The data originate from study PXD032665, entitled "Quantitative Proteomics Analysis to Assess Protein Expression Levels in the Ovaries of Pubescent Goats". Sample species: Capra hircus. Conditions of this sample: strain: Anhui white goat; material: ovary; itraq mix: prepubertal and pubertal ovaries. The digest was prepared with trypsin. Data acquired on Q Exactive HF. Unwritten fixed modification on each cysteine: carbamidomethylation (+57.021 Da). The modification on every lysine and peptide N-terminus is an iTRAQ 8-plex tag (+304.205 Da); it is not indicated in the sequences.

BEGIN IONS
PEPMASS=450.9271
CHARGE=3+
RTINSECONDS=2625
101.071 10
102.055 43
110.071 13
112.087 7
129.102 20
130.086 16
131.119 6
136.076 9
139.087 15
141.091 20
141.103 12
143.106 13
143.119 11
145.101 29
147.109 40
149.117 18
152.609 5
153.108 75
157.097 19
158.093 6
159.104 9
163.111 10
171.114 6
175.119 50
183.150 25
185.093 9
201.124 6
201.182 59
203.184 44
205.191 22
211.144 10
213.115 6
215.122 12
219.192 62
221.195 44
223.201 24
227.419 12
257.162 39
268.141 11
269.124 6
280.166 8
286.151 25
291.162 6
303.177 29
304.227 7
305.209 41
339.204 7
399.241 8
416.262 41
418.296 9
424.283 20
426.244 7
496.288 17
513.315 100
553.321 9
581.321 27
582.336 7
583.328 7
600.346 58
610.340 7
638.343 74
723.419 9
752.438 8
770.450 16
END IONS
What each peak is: 101.071 = immonium Q, 102.055 = immonium E, 112.087 = immonium R-NH3, 158.093 = y1-NH3, 175.119 = y1, 257.162 = y4 2+, 286.151 = y2-NH3, 303.177 = y2, 339.204 = internal PLQ, 416.262 = y3, 424.283 = a1, 496.288 = y4-NH3, 513.315 = y4, 581.321 = b2, 582.336 = y5-H2O, 600.346 = y5, 638.343 = b3, 752.438 = y7-H2O, 770.450 = y7
Peptide: FEGLSPLQR
Match probability: 0.99
Next best: none close
Mods: only the fixed ones; Share of listed intensity explained: 42%; Bond coverage: 7 of 8; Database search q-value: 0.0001